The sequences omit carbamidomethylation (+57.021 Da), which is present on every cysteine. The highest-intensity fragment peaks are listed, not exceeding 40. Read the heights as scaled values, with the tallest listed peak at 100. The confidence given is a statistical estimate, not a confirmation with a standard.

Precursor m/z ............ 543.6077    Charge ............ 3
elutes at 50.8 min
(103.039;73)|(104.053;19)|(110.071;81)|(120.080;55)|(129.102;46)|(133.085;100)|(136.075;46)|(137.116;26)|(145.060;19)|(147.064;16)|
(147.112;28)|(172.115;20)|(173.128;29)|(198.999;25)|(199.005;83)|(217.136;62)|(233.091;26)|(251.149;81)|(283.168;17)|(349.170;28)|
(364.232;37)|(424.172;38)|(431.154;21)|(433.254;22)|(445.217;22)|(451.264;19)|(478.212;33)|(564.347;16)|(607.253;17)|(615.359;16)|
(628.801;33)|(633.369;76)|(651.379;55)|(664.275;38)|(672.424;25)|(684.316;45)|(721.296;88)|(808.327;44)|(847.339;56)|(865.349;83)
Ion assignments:
147.112 → y1 +K
349.170 → y3 +SD
478.212 → y4 +E
607.253 → y5 +E
664.275 → y6 +G
721.296 → y7 +G
808.327 → y8 +S
865.349 → y9 +G
251.149 → b2 +LH
364.232 → b3 +L
451.264 → b4 +S
564.347 → b5 +L
651.379 → b6 +S
129.102 → y1-H2O
847.339 → y9-H2O
424.172 → y9-H2O 2+
433.254 → b4-H2O
633.369 → b6-H2O
145.060 → GS internal
110.071 → imm. H
Putative peptide: LHLSLSLGSGGEESDK
Assignment confidence: 0.99
Modified residues: none; Formula: C68H113N19O27; Calculated mass: 1627.8053 Da; Mass error: -2.5 ppm; Share of listed intensity explained: 54%; Cleavages seen: 13 of 15; Precursor neutral mass: 1627.801 Da; Residues whose order the peaks leave open: L1-H2, S14-D15

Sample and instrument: In terms of species, the sample is from Homo sapiens. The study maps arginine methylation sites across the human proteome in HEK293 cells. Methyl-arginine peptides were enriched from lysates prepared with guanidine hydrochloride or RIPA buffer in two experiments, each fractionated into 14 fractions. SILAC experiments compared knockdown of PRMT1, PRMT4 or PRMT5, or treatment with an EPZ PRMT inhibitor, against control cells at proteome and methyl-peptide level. The sample: strain: HEK293; material: cells; method: SILAC labelling; fraction: 09. Protein cleavage by trypsin. Peptides were fragmented with HCD.